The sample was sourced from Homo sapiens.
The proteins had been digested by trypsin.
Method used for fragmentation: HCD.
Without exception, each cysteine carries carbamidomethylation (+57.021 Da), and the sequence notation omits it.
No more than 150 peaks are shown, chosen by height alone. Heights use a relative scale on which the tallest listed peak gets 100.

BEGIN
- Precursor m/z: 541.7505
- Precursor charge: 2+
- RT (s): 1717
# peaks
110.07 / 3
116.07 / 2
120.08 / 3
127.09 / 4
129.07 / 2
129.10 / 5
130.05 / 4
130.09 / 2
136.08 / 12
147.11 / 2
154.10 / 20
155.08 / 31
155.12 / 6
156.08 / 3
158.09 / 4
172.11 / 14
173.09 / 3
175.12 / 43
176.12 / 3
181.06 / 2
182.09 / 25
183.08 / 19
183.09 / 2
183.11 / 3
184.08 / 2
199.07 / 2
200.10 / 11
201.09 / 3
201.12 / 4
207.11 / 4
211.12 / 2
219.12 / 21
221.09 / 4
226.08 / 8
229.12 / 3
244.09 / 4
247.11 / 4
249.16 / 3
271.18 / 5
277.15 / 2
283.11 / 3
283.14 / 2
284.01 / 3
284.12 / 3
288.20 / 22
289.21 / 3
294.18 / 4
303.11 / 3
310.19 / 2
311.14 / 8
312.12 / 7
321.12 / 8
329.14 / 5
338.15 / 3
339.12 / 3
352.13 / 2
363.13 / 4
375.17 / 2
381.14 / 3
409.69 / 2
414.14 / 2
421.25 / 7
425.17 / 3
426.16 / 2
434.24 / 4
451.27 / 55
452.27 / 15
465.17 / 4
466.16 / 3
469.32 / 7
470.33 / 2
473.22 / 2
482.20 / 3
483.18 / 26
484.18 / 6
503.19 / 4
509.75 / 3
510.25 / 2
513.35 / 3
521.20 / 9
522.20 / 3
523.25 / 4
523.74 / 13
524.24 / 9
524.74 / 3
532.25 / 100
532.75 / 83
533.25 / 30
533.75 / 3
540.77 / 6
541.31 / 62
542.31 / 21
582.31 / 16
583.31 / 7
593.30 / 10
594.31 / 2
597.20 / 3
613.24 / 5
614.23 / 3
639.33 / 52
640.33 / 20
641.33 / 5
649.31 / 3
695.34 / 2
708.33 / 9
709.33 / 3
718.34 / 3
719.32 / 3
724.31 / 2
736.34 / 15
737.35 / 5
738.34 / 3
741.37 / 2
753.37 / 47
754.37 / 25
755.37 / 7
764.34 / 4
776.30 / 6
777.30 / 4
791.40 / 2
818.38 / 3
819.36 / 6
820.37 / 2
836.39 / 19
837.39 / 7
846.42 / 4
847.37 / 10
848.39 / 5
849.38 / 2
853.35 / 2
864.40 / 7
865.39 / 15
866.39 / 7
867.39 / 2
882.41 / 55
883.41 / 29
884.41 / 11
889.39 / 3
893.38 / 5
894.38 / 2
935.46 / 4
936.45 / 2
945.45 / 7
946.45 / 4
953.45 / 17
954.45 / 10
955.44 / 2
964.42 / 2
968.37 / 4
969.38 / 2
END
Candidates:
1. QAENGMYIR isolated at M+1 [very likely]
Taxon: Homo sapiens
Stretches of unproven order: none
Assigned peaks: 136.08 Imm-Y; 158.09 y1-NH3; 172.11 a2; 173.09 int(AE-CO); 175.12 y1; 176.12 y1 M+1; 182.09 b2-H2O; 183.08 b2-NH3; 183.09 b2-H2O M+1; 184.08 b2-NH3 M+1; 200.10 b2; 201.09 int(AE); 226.08 int(EN-H2O); 244.09 int(EN); 249.16 int(YI-CO); 271.18 y2-NH3; 277.15 int(YI); 283.14 y4-NH3²⁺; 288.20 y2; 289.21 y2 M+1; 303.11 int(NGM); 311.14 b3-H2O; 312.12 b3-NH3; 329.14 b3; 352.13 int(GMY); 425.17 b4-H2O; 426.16 b4-NH3; 434.24 y3-NH3; 451.27 y3; 452.27 y3 M+1; 482.20 b5-H2O; 483.18 b5-NH3; 484.18 b5-NH3 M+1; 532.25 precursor-H2O²⁺; 532.75 precursor-H2O²⁺ M+1; 533.25 precursor-H2O²⁺ M+2; 533.75 precursor-H2O²⁺ M+3; 582.31 y4; 583.31 y4 M+1; 613.24 b6-H2O; 614.23 b6-H2O M+1; 639.33 y5; 640.33 y5 M+1; 641.33 y5 M+2; 736.34 y6-NH3; 737.35 y6-NH3 M+1; 753.37 y6; 754.37 y6 M+1; 755.37 y6 M+2; 776.30 b7-H2O; 777.30 b7-H2O M+1; 864.40 y7-H2O; 865.39 y7-NH3; 866.39 y7-NH3 M+1; 867.39 y7-NH3 M+2; 882.41 y7; 883.41 y7 M+1; 884.41 y7 M+2; 889.39 b8-H2O; 953.45 y8; 954.45 y8 M+1